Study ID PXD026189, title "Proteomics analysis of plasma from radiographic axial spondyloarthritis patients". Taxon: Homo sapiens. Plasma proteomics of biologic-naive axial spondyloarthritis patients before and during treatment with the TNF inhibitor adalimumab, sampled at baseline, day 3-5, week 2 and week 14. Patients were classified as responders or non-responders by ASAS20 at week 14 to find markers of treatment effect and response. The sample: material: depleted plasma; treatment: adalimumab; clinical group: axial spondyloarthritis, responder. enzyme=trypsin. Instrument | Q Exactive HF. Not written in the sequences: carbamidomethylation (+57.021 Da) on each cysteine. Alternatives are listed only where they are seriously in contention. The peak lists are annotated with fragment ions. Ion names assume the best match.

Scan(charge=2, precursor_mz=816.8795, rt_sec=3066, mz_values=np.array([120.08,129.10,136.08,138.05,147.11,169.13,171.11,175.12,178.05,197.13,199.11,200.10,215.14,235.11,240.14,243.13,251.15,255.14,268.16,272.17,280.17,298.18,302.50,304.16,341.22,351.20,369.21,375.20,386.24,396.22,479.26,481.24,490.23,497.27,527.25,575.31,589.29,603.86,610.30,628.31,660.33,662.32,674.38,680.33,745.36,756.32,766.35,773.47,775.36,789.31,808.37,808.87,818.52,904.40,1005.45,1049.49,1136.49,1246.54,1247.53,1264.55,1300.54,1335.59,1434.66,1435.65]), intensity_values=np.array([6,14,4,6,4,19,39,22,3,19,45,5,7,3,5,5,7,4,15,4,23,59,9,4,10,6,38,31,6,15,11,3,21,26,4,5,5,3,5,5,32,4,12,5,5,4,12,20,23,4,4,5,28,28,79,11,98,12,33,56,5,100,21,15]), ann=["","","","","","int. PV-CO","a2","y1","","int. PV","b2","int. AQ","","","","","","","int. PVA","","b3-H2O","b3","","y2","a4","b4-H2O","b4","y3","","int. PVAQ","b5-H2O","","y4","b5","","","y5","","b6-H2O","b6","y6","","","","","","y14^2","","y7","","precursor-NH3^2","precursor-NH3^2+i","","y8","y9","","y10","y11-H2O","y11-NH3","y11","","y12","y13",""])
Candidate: TPVAQMTEDAVDAER - 0.99
Calculated monoisotopic mass: 1631.7461 Da; Mass error: -1.0 ppm; Backbone bonds with an ion: 14 of 14; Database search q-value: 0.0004; Protein match: Complement C3 (C3, P01024); Protein positions: 985-999; Protein's organism: Homo sapiens; Measured neutral mass: 1631.744 Da; Cleavage: one end was not made by the enzyme